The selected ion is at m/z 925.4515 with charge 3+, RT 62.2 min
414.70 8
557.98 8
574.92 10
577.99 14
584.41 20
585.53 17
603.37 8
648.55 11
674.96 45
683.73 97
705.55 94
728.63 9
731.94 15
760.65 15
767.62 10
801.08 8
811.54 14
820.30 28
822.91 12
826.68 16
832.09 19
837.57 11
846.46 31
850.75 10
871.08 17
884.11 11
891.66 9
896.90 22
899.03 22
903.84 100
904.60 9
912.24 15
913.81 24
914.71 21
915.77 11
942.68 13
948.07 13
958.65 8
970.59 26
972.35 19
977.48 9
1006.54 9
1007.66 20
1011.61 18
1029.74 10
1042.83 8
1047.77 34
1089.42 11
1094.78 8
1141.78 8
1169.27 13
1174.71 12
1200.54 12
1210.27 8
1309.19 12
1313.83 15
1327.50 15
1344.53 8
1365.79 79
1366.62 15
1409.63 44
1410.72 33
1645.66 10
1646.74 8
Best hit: LHMSQHYQSGPVPGTAIN[+0.9840]GTLPLSHM, probability 0.80
Neutral mass: 2773.333 Da
What each peak is: 584.41: y(5), 970.59: y(9), 577.99: y(11)^2, 1409.63: y(14), 705.55: y(14)^2, 832.09: y(17)^2, 1365.79: b(12), 683.73: b(12)^2, 731.94: b(13)^2, 760.65: b(14)^2, 846.46: b(16)^2, 1094.78: b(9)-H2O, 1141.78: a(10), 837.57: y(8)-H2O or b(16)-H2O^2, 1366.62: b(12) iso1, 1410.72: y(14) iso1

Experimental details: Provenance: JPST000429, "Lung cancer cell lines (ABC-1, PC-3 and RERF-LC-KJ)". The biological source of the sample is Homo sapiens. Conditions of this sample: strain: PC-3; material: cells; health: lung adenocarcinoma. The protease used was trypsin. These are CID spectra acquired on LTQ Orbitrap. Low-resolution MS/MS; allow 0.5 m/z on fragment masses.